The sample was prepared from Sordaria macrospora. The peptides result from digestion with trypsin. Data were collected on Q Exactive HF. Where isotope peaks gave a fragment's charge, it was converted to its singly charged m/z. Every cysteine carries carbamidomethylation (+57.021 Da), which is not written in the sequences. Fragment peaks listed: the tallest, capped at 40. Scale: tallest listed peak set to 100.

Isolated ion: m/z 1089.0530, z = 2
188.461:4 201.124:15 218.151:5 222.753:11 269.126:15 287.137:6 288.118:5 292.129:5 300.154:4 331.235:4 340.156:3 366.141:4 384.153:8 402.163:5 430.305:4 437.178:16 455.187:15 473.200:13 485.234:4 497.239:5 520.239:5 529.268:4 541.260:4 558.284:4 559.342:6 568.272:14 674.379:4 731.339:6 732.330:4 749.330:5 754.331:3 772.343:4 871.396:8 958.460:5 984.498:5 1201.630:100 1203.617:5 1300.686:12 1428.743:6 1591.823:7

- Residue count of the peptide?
  The peptide has 21 residues.

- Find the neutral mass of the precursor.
  In daltons, 2176.091, from (m/z − 1.00728) × 2.

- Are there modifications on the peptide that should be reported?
  No modification to report.

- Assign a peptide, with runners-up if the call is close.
  AGGTADLYQVPETLSDEVLAK
Chance of being right: 0.98

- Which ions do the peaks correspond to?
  {"y2-NH3+": 201.12, "y2+": 218.15, "b4-H2O+": 269.13, "b4+": 287.14, "internal TAD": 288.12, "internal YQ": 292.13, "internal ADL": 300.15, "y3+": 331.24, "b5-H2O+": 340.16, "y4+": 430.31, "b6-H2O+": 455.19, "b6+": 473.20, "internal DLYQ": 520.24, "y5+": 559.34, "b7-H2O+": 568.27, "y6+": 674.38, "b8-H2O+": 731.34, "b10-H2O+": 958.46, "y11+": 1201.63, "y12+": 1300.69, "y13+": 1428.74, "y14+": 1591.82}

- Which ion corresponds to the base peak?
  The ion y11+ gives the peak at m/z 1201.630; it corresponds to the last 11 residues (PETLSDEVLAK), charge 1+.

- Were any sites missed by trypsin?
  There are none.